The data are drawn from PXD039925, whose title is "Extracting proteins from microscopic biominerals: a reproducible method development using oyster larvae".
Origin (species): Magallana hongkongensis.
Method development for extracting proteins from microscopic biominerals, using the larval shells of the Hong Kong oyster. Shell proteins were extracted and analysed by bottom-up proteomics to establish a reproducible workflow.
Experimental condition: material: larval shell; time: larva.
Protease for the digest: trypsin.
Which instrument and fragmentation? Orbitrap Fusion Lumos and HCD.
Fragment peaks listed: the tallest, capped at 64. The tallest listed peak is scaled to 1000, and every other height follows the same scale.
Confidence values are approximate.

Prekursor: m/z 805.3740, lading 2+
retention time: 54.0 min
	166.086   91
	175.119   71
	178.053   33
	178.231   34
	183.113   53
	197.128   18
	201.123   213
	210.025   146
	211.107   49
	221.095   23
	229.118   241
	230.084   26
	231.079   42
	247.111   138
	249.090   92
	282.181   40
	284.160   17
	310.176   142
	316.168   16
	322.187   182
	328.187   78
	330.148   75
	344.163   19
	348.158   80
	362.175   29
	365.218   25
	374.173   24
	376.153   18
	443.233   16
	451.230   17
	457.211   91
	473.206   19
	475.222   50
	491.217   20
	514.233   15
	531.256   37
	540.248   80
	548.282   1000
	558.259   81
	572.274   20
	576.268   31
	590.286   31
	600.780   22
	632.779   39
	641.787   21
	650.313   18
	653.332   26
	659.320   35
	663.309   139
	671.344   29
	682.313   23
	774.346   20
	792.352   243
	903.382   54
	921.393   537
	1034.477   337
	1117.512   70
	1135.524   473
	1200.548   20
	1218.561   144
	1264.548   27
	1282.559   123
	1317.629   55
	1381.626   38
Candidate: EVVM(+15.99)TLEEDPEFR (99%)
Chemical formula: C69H108N16O26S | Calculated monoisotopic mass: 1608.7341 Da | Bonds covered: 11 of 12 | Order not shown by the fragments: E1-V2
Peaks accounted for:
	166.086   91 = n/a
	175.119   71 = y_1
	178.053   33 = n/a
	178.231   34 = n/a
	183.113   53 = n/a
	197.128   18 = n/a
	201.123   213 = a_2
	210.025   146 = n/a
	211.107   49 = b_2-H2O
	221.095   23 = int(M(+15.99)T-CO)
	229.118   241 = b_2
	230.084   26 = n/a
	231.079   42 = int(M(+15.99)T-H2O)
	247.111   138 = int(VM(+15.99))
	249.090   92 = int(M(+15.99)T)
	282.181   40 = n/a
	284.160   17 = n/a
	310.176   142 = b_3-H2O
	316.168   16 = n/a
	322.187   182 = y_2
	328.187   78 = b_3
	330.148   75 = int(VM(+15.99)T-H2O)
	344.163   19 = int(M(+15.99)TL-H2O)
	348.158   80 = int(VM(+15.99)T)
	362.175   29 = int(M(+15.99)TL)
	365.218   25 = n/a
	374.173   24 = int(PEF)
	376.153   18 = n/a
	443.233   16 = n/a
	451.230   17 = y_3
	457.211   91 = b_4-H2O
	473.206   19 = n/a
	475.222   50 = b_4
	491.217   20 = int(M(+15.99)TLE)
	514.233   15 = n/a
	531.256   37 = y_4-NH3
	540.248   80 = n/a
	548.282   1000 = y_4
	558.259   81 = b_5-H2O
	572.274   20 = n/a
	576.268   31 = b_5
	590.286   31 = n/a
	600.780   22 = n/a
	632.779   39 = y_10-H2O^2+
	641.787   21 = y_10^2+
	650.313   18 = n/a
	653.332   26 = n/a
	659.320   35 = n/a
	663.309   139 = y_5
	671.344   29 = b_6-H2O
	682.313   23 = y_11-H2O^2+
	774.346   20 = y_6-H2O
	792.352   243 = y_6
	903.382   54 = y_7-H2O
	921.393   537 = y_7
	1034.477   337 = y_8
	1117.512   70 = y_9-H2O
	1135.524   473 = y_9
	1200.548   20 = n/a
	1218.561   144 = y_10-CH4SO
	1264.548   27 = y_10-H2O
	1282.559   123 = y_10
	1317.629   55 = y_11-CH4SO
	1381.626   38 = y_11